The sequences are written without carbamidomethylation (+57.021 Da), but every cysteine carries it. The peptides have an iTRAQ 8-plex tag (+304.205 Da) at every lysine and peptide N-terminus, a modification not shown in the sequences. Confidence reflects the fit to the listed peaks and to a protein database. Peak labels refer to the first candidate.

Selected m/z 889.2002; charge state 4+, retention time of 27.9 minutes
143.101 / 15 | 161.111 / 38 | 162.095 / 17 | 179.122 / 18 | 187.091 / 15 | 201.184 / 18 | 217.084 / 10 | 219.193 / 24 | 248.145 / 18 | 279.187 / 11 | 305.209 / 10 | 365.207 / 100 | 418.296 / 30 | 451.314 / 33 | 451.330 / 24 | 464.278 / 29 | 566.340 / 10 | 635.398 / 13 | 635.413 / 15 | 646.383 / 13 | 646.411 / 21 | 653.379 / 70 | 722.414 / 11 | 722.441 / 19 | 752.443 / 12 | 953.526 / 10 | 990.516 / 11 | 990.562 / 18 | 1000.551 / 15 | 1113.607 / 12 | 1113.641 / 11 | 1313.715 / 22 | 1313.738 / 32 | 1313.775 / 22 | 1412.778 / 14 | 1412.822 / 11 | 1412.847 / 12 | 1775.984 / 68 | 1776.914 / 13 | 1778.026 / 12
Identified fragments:
451.314	y1 +K
566.340	y2 +D
653.379	y3 +S
752.443	y4 +V
953.526	y6 +NS
418.296	b1 +I
646.411	b3 +LD
305.209	whole tag
ID: ILDSTSSVSESQQNVQTSEFENSVSDK
P(correct): 0.90
Formula: C134[13C]14H241N39[15N]2O59 | Calculated monoisotopic mass: 3552.7529 Da | Residues whose order the peaks leave open: L2-D3, S4-E21, N22-S23

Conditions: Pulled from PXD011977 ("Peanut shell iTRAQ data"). Species sampled: Arachis hypogaea. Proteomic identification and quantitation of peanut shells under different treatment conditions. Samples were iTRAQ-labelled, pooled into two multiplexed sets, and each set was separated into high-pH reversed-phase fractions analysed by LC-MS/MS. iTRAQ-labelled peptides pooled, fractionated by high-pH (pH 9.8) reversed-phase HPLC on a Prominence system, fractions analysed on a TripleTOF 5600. Conditions of this sample: run type: fraction series; material: shell; extract: high-pH reversed-phase peptide fraction; itraq channels: mixed treatment conditions. Digest: trypsin. Mass spectrometer used: TripleTOF 5600.